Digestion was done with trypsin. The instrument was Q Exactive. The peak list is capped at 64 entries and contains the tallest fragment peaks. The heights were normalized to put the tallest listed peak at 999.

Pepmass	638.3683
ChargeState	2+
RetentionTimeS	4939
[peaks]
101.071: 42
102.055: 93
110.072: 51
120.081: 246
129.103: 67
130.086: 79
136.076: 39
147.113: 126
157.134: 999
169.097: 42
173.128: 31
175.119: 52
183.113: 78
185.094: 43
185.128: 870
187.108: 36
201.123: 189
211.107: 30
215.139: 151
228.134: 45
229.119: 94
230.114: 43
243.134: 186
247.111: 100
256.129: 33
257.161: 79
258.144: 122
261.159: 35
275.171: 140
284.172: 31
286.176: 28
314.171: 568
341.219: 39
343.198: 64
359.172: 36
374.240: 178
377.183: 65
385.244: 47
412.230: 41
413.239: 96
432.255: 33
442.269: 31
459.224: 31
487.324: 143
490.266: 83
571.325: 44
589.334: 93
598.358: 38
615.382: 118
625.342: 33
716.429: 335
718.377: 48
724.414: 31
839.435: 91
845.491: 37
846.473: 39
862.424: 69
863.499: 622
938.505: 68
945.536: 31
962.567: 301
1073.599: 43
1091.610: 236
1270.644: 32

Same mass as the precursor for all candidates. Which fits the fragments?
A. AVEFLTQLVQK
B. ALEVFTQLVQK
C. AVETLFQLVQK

ALEVFTQLVQK, listed as B.

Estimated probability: 99%
Fragment assignments: imm Q at 101.071, imm E at 102.055, imm F at 120.081, y_1-H2O at 129.103, y_1-NH3 at 130.086, y_1 at 147.113, a_2 at 157.134, b_2 at 185.128, int. EV-CO at 201.123, int. EV-H2O at 211.107, int. LE-CO at 215.139, int. VQ at 228.134, int. EV at 229.119, int. TQ at 230.114, int. LE at 243.134, y_2-H2O at 257.161, y_2-NH3 at 258.144, y_2 at 275.171, a_3 at 286.176, b_3 at 314.171, int. QLV at 341.219, int. TQL at 343.198, int. FTQ-H2O at 359.172, y_3 at 374.240, int. FTQ at 377.183, a_4 at 385.244, b_4 at 413.239, y_7++ at 432.255, int. TQLV at 442.269, y_4 at 487.324, int. FTQL at 490.266, y_5-NH3 at 598.358, y_5 at 615.382, y_6 at 716.429, y_7-H2O at 845.491, y_7-NH3 at 846.473, y_7 at 863.499, y_8-NH3 at 945.536, y_8 at 962.567, y_9-H2O at 1073.599, y_9 at 1091.610